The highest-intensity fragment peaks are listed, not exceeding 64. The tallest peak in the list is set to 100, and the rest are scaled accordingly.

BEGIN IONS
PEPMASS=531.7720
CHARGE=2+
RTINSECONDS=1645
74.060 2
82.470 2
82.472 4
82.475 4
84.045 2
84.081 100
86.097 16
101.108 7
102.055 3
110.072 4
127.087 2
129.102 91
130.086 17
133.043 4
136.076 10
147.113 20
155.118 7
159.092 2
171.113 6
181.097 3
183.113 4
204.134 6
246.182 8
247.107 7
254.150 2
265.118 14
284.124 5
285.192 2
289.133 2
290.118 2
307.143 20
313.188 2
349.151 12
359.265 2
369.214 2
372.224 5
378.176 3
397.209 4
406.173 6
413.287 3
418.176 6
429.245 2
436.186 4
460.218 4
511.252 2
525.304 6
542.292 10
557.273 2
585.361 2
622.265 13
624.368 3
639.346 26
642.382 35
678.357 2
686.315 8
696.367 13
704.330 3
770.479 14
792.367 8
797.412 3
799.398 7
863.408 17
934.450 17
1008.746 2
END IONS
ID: KAAGIWEC[+57.0215]K
Match confidence: firm
Modifications: carbamidomethylation on C8
Theoretical neutral mass: 1061.5328 Da
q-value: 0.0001
Measured neutral mass: 1061.529 Da
Order not fixed by the main ion series: G4-I5
Fragment annotation:
147.113 → y1
307.143 → y2
436.186 → y3
622.265 → y4
792.367 → y6
863.408 → y7
934.450 → y8
129.102 → y1-18
130.086 → y1-17
289.133 → y2-18
290.118 → y2-17
418.176 → y3-18
183.113 → b2-17
254.150 → b3-17
101.108 → a1
313.188 → int AAGI
84.045 → immonium E-18
84.081 → immonium K-17
86.097 → immonium L/I
102.055 → immonium E
133.043 → immonium C(cam)
159.092 → immonium W
Probably mixed in: EYKGPEIVK, 2+, precursor 531.80. Ions: y2 246.182, y3 359.265, y5 585.361, y6 642.382, y7 770.479

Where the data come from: The sample is from Schistosoma mansoni. The sample: material: esophageal fragment; time: adult, 45 days after mouse infection. The protease here was trypsin.